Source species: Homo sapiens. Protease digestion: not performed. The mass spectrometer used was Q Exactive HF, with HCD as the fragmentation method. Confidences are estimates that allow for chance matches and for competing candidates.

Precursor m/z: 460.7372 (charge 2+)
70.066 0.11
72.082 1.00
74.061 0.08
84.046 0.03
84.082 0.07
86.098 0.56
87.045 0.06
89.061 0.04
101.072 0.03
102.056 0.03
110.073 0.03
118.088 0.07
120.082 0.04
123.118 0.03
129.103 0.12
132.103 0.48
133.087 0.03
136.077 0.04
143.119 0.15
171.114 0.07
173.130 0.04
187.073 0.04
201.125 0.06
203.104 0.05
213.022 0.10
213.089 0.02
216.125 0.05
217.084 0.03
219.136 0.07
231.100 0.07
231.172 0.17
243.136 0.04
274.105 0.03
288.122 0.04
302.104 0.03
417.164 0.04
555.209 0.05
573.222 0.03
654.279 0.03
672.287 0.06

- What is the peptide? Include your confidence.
  TEGESSVVL
Match confidence: almost certain, 99%
Other contenders: n/a

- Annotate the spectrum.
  [(72.082, "immonium V"), (86.098, "immonium L/I"), (132.103, "y1"), (231.172, "y2"), (74.061, "a1"), (231.100, "b2"), (672.287, "b7-H2O"), (203.104, "a2"), (288.122, "b3"), (187.073, "EG internal"), (417.164, "b4"), (102.056, "immonium E"), (217.084, "ES internal"), (573.222, "b6-H2O"), (274.105, "GES internal"), (84.046, "immonium E-H2O"), (213.089, "b2-H2O")]